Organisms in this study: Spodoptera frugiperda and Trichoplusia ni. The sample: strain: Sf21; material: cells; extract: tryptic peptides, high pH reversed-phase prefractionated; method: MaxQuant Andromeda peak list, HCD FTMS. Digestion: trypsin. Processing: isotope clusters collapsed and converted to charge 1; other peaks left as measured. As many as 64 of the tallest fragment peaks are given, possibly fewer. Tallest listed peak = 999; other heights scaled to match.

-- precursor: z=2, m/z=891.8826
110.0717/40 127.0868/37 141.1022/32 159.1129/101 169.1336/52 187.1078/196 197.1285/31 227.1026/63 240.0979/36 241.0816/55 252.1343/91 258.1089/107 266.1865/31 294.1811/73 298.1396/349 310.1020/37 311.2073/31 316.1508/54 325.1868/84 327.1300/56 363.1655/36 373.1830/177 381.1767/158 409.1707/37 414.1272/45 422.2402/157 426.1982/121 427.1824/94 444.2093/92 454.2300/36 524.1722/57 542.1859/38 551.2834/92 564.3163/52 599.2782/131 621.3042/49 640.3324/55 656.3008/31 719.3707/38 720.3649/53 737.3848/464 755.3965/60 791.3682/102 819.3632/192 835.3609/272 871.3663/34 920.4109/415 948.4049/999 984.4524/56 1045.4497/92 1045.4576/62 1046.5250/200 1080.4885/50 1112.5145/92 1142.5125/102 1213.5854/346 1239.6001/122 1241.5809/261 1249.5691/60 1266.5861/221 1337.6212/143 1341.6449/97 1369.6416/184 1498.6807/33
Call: SERPEGYEPPVQES(ph)V
Reliability: very strong, 98%
Formula: C73H112N19O31P | Monoisotopic mass: 1781.7509 Da | Error: -0.2 ppm | Cleavages seen: 10 of 14 | Taxon: Spodoptera frugiperda | Order not fixed by the main ion series: S1-R3, P4-E5, S14-V15
Interpreted peaks:
110.0717/40[n/a] 127.0868/37[n/a] 141.1022/32[n/a] 159.1129/101[n/a] 169.1336/52[internal-PV-CO] 187.1078/196[y2-H3PO4] 197.1285/31[internal-PV] 227.1026/63[internal-PE] 240.0979/36[internal-QE-H2O] 241.0816/55[n/a] 252.1343/91[n/a] 258.1089/107[internal-QE] 266.1865/31[n/a] 294.1811/73[internal-PPV] 298.1396/349[n/a] 310.1020/37[n/a] 311.2073/31[n/a] 316.1508/54[y3-H3PO4] 325.1868/84[internal-PVQ] 327.1300/56[n/a] 363.1655/36[n/a] 373.1830/177[b3] 381.1767/158[n/a] 409.1707/37[n/a] 414.1272/45[y3] 422.2402/157[internal-PPVQ] 426.1982/121[n/a] 427.1824/94[n/a] 444.2093/92[y4-H3PO4] 454.2300/36[internal-PVQE] 524.1722/57[y4-H2O] 542.1859/38[y4] 551.2834/92[internal-PPVQE] 564.3163/52[n/a] 599.2782/131[b5] 621.3042/49[n/a] 640.3324/55[y6-H3PO4] 656.3008/31[b6] 719.3707/38[n/a] 720.3649/53[n/a] 737.3848/464[y7-H3PO4] 755.3965/60[n/a] 791.3682/102[a7] 819.3632/192[b7] 835.3609/272[y7] 871.3663/34[n/a] 920.4109/415[a8] 948.4049/999[b8] 984.4524/56[n/a] 1045.4497/92[n/a] 1045.4576/62[b9] 1046.5250/200[n/a] 1080.4885/50[n/a] 1112.5145/92[n/a] 1142.5125/102[b10] 1213.5854/346[a11] 1239.6001/122[n/a] 1241.5809/261[b11] 1249.5691/60[n/a] 1266.5861/221[n/a] 1337.6212/143[n/a] 1341.6449/97[a12] 1369.6416/184[b12] 1498.6807/33[b13]